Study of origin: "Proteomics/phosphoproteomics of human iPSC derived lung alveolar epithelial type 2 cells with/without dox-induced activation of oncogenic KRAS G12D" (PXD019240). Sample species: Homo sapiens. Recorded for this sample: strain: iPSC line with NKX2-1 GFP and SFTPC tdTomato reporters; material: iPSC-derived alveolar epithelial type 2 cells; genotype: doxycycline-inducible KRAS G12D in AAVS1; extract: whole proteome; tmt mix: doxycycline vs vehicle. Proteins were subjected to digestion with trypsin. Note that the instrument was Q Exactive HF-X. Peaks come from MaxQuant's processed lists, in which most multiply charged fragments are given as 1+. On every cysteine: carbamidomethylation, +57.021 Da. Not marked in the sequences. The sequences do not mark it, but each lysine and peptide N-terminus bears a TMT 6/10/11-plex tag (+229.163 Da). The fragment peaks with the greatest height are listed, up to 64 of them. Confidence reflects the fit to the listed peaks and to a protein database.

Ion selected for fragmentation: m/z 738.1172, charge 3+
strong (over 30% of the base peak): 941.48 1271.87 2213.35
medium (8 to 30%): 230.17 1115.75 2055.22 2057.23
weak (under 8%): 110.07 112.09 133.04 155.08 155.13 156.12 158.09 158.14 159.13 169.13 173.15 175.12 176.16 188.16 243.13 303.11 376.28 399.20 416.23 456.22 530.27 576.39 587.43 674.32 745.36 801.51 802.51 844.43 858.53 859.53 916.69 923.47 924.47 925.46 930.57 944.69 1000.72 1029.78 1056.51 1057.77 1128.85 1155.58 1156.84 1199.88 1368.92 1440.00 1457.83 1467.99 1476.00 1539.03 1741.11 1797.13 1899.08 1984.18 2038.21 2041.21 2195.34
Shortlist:
1) KKLVDPVAGSGGPGSR (confidence 99%)
Mods: only the fixed ones | Molecular formula: C89[13C]12H173N24[15N]3O27 | Intensity explained: 61% | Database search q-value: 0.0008 | Protein: CD2 antigen cytoplasmic tail-binding protein 2 (CD2BP2, O95400) | Residues: 25-40
Labelled peaks: R-17 immonium (112.09), int. GP (155.08), y1-17 (158.09), y1 (175.12), tag ion (230.17), y4-17 (399.20), y4 (416.23), y5-17 (456.22), y6 (530.27), b1 (587.43), y8 (674.32), y9 (745.36), y10 (844.43), a2 (916.69), y11-18 (923.47), y11 (941.48), b2 (944.69), a3 (1029.78), y12 (1056.51), b3 (1057.77), a4 (1128.85), y13 (1155.58), b4 (1156.84), b5 (1271.87), b6 (1368.92), a7 (1440.00), b7 (1467.99), b8 (1539.03), b12 (1797.13)